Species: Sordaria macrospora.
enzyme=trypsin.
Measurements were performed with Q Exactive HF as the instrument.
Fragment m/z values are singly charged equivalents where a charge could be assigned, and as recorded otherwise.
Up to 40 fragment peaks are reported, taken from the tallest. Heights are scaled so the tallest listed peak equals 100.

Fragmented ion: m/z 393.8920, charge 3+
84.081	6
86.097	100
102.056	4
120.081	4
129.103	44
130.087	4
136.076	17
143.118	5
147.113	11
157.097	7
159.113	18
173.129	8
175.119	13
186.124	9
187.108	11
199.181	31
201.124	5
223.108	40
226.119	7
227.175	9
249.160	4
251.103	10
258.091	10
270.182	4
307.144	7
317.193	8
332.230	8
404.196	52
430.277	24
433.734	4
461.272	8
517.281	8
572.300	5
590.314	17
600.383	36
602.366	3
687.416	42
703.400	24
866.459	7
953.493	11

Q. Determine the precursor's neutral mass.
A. Neutral mass = 3 × (m/z − 1.00728) = 1178.654 Da.

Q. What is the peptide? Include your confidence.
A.
- ILSYIEEGKK - 0.99

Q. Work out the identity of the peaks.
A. 84.081 immonium K-17; 86.097 immonium L/I; 102.056 immonium E; 129.103 y1-18; 130.087 y1-17; 136.076 immonium Y; 147.113 y1; 173.129 int(LS-28); 186.124 int(GK); 199.181 a2; 201.124 int(LS); 223.108 int(SY-28); 227.175 b2; 251.103 int(SY); 332.230 y3; 433.734 y7^2; 461.272 y4; 517.281 b9^2; 572.300 y5-18; 590.314 y5; 703.400 y6; 866.459 y7; 953.493 y8

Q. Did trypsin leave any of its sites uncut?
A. Total missed: 1 (after K9).

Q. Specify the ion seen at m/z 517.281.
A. Identity of m/z 517.281: b9^2 - the first 9 residues (ILSYIEEGK), charge 2+.